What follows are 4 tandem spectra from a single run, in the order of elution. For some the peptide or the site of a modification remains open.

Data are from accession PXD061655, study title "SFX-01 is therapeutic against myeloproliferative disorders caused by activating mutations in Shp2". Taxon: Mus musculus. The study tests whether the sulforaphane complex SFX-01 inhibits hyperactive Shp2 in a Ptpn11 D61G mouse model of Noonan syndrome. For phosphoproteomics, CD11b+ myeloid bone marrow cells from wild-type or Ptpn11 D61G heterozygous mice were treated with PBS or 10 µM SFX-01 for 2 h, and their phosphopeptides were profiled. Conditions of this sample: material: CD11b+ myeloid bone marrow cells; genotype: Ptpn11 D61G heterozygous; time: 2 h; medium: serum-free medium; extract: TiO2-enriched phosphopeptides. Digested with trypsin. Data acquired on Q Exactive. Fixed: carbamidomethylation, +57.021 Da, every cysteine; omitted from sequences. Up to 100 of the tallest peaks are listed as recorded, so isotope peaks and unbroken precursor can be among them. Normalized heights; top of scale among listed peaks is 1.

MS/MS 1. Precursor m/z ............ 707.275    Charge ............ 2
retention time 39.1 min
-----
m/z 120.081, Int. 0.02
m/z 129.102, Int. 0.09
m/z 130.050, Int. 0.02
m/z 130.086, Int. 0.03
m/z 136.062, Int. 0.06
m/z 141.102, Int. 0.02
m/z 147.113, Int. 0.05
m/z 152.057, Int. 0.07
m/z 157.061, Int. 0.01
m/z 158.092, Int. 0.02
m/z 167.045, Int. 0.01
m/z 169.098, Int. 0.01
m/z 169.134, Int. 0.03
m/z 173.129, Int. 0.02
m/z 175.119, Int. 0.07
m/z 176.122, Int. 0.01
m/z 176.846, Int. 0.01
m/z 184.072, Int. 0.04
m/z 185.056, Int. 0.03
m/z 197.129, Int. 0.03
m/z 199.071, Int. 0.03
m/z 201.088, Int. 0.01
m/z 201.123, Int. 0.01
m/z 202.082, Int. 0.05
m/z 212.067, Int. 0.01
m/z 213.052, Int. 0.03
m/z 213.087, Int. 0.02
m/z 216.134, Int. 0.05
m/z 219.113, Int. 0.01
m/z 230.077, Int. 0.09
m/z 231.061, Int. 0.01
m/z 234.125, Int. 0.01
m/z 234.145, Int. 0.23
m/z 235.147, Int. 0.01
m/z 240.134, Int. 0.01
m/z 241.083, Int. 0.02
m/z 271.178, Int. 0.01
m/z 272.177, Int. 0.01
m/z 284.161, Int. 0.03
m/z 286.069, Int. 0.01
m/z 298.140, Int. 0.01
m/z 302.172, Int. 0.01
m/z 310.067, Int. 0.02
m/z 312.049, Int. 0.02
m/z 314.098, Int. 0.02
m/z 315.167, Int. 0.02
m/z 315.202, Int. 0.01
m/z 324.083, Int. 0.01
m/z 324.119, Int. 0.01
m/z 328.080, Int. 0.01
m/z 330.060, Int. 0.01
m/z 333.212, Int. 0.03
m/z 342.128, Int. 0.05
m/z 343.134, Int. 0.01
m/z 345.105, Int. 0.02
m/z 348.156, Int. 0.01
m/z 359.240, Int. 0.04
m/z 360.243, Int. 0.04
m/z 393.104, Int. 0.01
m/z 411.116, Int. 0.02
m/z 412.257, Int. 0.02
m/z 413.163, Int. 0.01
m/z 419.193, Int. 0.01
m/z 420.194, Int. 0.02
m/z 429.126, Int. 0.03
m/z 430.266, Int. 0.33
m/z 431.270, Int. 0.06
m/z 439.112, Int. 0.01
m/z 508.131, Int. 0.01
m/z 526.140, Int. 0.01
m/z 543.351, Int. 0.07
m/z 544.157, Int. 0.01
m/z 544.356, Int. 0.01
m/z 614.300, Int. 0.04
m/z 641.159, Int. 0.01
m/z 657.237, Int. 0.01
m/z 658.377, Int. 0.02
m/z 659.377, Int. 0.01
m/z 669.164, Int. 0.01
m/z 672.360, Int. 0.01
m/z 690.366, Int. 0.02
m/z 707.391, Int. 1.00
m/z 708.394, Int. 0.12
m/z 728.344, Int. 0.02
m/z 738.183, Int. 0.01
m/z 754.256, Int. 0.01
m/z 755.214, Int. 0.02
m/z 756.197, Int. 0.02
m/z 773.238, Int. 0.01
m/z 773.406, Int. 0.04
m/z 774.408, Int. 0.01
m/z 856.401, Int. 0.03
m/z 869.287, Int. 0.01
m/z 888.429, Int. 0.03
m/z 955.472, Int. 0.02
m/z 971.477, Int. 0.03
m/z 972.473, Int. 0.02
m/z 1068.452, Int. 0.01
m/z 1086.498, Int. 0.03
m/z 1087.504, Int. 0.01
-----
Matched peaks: [(129.102, "y(1)-H2O"), (130.086, "y(1)-NH3"), (147.113, "y(1)"), (169.134, "internal PV-CO"), (197.129, "internal PV"), (202.082, "a(2)"), (212.067, "b(2)-H2O"), (213.052, "b(2)-NH3"), (216.134, "y(2)-H2O"), (230.077, "b(2)"), (231.061, "internal DD"), (234.145, "y(2)"), (235.147, "y(2) M+1"), (284.161, "internal PVS"), (315.202, "y(3)-H2O"), (328.080, "b(3)-NH3"), (333.212, "y(3)"), (345.105, "b(3)"), (412.257, "y(4)-H2O"), (430.266, "y(4)"), (431.270, "y(4) M+1"), (543.351, "y(5)"), (544.356, "y(5) M+1"), (658.377, "y(6)"), (659.377, "y(6) M+1"), (773.406, "y(7)"), (774.408, "y(7) M+1"), (888.429, "y(8)"), (971.477, "y(9)-H3PO4"), (972.473, "y(9)-H3PO4 M+1"), (1086.498, "y(10)-H3PO4"), (1087.504, "y(10)-H3PO4 M+1")]
Matches:
- NDDT(+79.97)DDDLPVSK	99%
Calculated monoisotopic mass: 1412.5344 Da
Protein match: RNA polymerase-associated protein CTR9 homolog (Ctr9, Q62018)
Neutral mass: 1412.535 Da

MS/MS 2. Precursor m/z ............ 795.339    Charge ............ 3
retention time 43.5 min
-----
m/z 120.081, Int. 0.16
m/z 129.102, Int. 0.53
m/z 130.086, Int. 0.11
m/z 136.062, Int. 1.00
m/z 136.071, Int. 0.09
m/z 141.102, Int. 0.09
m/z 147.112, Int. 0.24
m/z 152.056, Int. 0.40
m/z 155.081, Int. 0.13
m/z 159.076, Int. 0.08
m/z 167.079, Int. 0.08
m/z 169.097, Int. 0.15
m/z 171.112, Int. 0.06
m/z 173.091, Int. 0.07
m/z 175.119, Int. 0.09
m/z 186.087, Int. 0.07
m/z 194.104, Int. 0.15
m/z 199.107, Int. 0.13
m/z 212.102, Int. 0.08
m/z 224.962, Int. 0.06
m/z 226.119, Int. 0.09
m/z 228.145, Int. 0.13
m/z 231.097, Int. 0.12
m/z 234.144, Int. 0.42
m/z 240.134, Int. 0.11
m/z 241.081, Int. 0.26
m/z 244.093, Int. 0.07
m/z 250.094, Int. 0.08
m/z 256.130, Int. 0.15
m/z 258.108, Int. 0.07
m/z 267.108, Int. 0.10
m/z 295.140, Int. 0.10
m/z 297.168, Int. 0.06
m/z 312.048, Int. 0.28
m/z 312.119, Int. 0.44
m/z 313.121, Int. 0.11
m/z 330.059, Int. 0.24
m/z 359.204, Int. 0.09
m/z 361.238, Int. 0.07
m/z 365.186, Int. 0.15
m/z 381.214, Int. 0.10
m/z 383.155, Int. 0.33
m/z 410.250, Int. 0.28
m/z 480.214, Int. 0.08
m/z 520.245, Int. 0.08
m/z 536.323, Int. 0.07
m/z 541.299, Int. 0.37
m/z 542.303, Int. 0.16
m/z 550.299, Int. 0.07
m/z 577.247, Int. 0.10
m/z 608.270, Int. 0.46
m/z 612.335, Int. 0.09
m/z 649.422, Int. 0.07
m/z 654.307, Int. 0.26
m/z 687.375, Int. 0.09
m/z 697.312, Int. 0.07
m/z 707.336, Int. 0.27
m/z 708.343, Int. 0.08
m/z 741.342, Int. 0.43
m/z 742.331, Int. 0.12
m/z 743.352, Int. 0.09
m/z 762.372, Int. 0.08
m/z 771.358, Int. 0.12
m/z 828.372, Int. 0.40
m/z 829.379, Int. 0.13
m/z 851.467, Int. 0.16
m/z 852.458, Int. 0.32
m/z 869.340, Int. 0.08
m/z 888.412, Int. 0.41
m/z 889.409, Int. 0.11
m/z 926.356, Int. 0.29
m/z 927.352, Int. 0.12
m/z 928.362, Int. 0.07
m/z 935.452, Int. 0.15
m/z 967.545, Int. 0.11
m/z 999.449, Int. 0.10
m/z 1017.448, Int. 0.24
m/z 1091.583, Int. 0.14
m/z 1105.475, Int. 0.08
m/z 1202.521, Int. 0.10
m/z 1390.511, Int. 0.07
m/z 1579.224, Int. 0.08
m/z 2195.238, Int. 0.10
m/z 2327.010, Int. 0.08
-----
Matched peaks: [(120.081, "F immonium"), (129.102, "y(1)-H2O"), (130.086, "y(1)-NH3"), (147.112, "y(1)"), (212.102, "internal GGP"), (228.145, "b(2)"), (234.144, "y(2)"), (256.130, "internal PGT"), (297.168, "b(3)-H3PO4"), (381.214, "y(3)"), (410.250, "b(4)-H3PO4"), (577.247, "b(5)-H2O"), (654.307, "y(6)"), (741.342, "y(7)"), (771.358, "b(8)-H3PO4"), (828.372, "b(9)-H3PO4"), (829.379, "b(9)-H3PO4 M+1"), (869.340, "b(8)"), (888.412, "y(8)"), (889.409, "y(8) M+1"), (926.356, "b(9)"), (927.352, "b(9) M+1"), (928.362, "b(9) M+2"), (999.449, "y(9)-H2O"), (1017.448, "y(9)"), (1202.521, "y(11)")]
Matches:
- RAS(+79.97)LSCGGGPGTGQEFSGSEFSK at M+1	95%
Calculated monoisotopic mass: 2381.9948 Da
Protein match: HMG box-containing protein 1 (Hbp1, Q8R316)
Neutral mass: 2382.995 Da (M+1 peak)

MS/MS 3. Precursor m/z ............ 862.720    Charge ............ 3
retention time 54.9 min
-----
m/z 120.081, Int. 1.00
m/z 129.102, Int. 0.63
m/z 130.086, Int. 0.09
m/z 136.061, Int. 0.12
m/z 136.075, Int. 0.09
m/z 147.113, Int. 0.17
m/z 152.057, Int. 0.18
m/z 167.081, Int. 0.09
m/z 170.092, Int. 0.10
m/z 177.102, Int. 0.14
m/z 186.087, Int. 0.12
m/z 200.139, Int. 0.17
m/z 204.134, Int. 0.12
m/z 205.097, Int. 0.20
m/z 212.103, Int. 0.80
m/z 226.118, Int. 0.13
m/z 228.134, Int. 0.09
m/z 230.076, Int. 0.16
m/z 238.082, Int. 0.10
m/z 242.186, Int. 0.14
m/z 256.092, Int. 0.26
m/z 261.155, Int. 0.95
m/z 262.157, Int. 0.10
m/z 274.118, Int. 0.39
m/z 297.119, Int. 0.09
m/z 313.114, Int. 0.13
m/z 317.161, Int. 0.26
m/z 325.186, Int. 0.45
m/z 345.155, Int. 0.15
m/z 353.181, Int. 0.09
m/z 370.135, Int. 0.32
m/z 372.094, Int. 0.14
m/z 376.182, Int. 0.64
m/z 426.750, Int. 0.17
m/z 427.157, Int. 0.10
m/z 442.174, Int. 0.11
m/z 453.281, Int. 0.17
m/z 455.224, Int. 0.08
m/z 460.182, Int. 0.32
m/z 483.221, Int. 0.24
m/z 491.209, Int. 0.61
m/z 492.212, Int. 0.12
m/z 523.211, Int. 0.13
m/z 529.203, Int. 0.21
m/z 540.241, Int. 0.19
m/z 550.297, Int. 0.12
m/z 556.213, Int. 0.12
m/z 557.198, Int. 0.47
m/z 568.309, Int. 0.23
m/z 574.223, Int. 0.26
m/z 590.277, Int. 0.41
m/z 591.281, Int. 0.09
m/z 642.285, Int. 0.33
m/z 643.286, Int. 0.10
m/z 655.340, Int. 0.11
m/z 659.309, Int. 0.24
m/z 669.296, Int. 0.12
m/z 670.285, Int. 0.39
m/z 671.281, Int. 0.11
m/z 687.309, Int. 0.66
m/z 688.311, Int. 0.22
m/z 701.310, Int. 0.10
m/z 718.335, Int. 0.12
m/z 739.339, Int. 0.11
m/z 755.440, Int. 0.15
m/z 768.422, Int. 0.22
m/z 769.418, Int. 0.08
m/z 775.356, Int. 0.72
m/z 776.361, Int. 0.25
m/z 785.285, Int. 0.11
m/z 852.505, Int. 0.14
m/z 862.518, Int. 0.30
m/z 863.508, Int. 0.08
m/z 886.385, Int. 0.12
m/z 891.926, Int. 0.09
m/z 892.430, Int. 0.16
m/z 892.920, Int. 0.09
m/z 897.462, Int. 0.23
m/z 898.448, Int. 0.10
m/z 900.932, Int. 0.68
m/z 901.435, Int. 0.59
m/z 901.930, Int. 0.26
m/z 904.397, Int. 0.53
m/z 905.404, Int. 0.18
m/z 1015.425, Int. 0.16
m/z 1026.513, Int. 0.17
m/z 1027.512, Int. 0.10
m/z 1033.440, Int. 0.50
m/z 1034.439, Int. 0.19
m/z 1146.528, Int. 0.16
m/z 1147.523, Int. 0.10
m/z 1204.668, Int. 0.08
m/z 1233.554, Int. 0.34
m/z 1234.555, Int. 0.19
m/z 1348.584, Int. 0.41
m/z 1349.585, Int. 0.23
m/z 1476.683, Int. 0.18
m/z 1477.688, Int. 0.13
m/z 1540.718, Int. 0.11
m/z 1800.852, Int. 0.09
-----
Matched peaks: [(120.081, "F immonium"), (129.102, "y(1)-H2O"), (130.086, "y(1)-NH3"), (147.113, "y(1)"), (177.102, "a(2)"), (186.087, "internal GQ"), (200.139, "internal NI-CO"), (204.134, "y(2)"), (205.097, "b(2)"), (212.103, "internal PN"), (228.134, "internal NI"), (230.076, "internal DN"), (242.186, "internal LK"), (261.155, "y(3)"), (262.157, "y(3) M+1"), (274.118, "b(3)-H3PO4"), (325.186, "internal NIP"), (345.155, "b(4)-H3PO4"), (372.094, "b(3)"), (376.182, "y(4)"), (453.281, "internal PNLK"), (460.182, "b(5)-H3PO4"), (491.209, "y(5)"), (492.212, "y(5) M+1"), (568.309, "internal PNLKD"), (574.223, "b(6)-H3PO4"), (590.277, "y(6)"), (591.281, "y(6) M+1"), (655.340, "internal PNLKDS"), (687.309, "b(7)-H3PO4"), (688.311, "b(7)-H3PO4 M+1"), (701.310, "y(7)-NH3"), (718.335, "y(7)"), (775.356, "y(8)"), (776.361, "y(8) M+1"), (785.285, "b(7)"), (886.385, "y(9)-H2O"), (891.926, "y(17)-H2O++"), (892.430, "y(17)-H2O++ M+1"), (900.932, "y(17)++"), (901.435, "y(17)++ M+1"), (901.930, "y(17)++ M+2"), (904.397, "y(9)"), (905.404, "y(9) M+1"), (1015.425, "y(10)-H2O"), (1033.440, "y(10)"), (1034.439, "y(10) M+1"), (1146.528, "y(11)"), (1147.523, "y(11) M+1"), (1233.554, "y(12)"), (1234.555, "y(12) M+1"), (1348.584, "y(13)"), (1349.585, "y(13) M+1"), (1476.683, "y(14)"), (1477.688, "y(14) M+1"), (1800.852, "y(17)")]
Matches:
- FGS(+79.97)ADNIPNLKDSLEEGQVDDGGK at M+1	99%
Calculated monoisotopic mass: 2584.1330 Da
Protein match: Transmembrane and coiled-coil domains protein 1 (Tmcc1, Q69ZZ6)
Neutral mass: 2585.138 Da (M+1 peak)

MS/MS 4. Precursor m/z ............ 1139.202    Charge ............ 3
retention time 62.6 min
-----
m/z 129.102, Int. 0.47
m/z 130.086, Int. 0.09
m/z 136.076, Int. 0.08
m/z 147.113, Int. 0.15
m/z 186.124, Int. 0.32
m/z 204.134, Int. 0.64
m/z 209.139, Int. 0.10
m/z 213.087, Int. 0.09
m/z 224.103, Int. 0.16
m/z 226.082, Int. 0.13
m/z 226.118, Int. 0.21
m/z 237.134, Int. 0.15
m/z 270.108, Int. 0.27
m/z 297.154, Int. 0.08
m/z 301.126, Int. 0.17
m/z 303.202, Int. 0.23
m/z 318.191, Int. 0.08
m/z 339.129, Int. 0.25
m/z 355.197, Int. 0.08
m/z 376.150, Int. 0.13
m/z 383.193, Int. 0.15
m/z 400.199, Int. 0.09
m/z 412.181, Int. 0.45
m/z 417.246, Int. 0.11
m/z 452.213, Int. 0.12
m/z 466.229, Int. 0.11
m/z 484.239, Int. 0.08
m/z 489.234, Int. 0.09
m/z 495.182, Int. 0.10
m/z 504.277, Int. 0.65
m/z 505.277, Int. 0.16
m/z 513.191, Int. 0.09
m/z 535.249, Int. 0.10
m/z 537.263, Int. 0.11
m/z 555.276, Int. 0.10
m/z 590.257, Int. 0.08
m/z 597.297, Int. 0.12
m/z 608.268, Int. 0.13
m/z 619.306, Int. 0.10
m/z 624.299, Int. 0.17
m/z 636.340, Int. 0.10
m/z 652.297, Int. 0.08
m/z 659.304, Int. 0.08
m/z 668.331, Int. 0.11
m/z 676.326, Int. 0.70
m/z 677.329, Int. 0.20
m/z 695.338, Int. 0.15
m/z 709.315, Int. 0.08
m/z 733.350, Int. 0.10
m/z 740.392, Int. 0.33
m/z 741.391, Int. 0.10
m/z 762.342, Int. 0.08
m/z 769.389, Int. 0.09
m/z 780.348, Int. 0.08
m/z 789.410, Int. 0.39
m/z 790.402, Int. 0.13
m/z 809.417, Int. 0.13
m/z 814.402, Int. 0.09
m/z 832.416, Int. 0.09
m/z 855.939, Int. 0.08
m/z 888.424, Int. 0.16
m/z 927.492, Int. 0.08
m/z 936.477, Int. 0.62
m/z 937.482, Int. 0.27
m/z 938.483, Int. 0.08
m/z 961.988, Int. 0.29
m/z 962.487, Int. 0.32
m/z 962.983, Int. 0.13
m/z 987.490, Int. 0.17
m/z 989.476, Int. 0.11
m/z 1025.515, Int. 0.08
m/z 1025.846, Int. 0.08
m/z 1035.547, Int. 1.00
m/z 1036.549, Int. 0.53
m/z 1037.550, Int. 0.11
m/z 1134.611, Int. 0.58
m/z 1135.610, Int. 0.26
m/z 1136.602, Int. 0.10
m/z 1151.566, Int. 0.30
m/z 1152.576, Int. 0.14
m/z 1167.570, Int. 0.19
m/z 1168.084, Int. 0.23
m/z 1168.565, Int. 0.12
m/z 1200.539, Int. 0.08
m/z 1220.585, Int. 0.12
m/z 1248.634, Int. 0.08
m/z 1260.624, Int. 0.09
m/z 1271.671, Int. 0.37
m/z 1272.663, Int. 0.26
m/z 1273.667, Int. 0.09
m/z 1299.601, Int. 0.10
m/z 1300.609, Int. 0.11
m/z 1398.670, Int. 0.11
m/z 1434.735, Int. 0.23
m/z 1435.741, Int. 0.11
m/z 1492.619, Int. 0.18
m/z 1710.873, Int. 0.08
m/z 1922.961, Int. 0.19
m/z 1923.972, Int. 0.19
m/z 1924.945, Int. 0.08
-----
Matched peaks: [(129.102, "y(1)-H2O"), (130.086, "y(1)-NH3"), (136.076, "Y immonium"), (147.113, "y(1)"), (186.124, "y(2)-H2O"), (204.134, "y(2)"), (209.139, "internal HV-CO"), (213.087, "internal DP"), (226.118, "internal PQ"), (237.134, "internal HV"), (270.108, "internal PGD"), (297.154, "internal PQA"), (301.126, "internal YH"), (303.202, "y(3)"), (376.150, "internal PDY"), (383.193, "internal PGDL"), (400.199, "internal YHV"), (412.181, "internal PQAD"), (417.246, "y(4)"), (484.239, "internal PGDLT"), (489.234, "internal PDYL"), (504.277, "y(5)"), (505.277, "y(5) M+1"), (513.191, "b(6)-H3PO4"), (555.276, "internal PGDLTA"), (619.306, "y(6)"), (636.340, "y(12)++"), (652.297, "internal PDYLY"), (659.304, "y(7)-NH3"), (676.326, "y(7)"), (677.329, "y(7) M+1"), (789.410, "y(8)"), (855.939, "y(15)++"), (936.477, "y(9)"), (937.482, "y(9) M+1"), (938.483, "y(9) M+2"), (961.988, "y(17)++"), (962.487, "y(17)++ M+1"), (962.983, "y(17)++ M+2"), (1035.547, "y(10)"), (1036.549, "y(10) M+1"), (1037.550, "y(10) M+2"), (1134.611, "y(11)"), (1135.610, "y(11) M+1"), (1167.570, "y(21)++"), (1271.671, "y(12)"), (1272.663, "y(12) M+1"), (1273.667, "y(12) M+2"), (1434.735, "y(13)"), (1435.741, "y(13) M+1"), (1492.619, "b(15)"), (1710.873, "y(15)"), (1922.961, "y(17)"), (1923.972, "y(17) M+1")]
Matches:
- SSS(+79.97)PGDLTAGKPQADPDYLYHVVFLGDSNVGK at M+1	65%
- SS(+79.97)SPGDLTAGKPQADPDYLYHVVFLGDSNVGK at M+1	25%
- S(+79.97)SSPGDLTAGKPQADPDYLYHVVFLGDSNVGK at M+1	10%
Positional isomers that this scan does not fully resolve.
Protein match: Ras-related protein Rab-44 (Rab44, Q8CB87)
Neutral mass: 3414.584 Da (M+1 peak)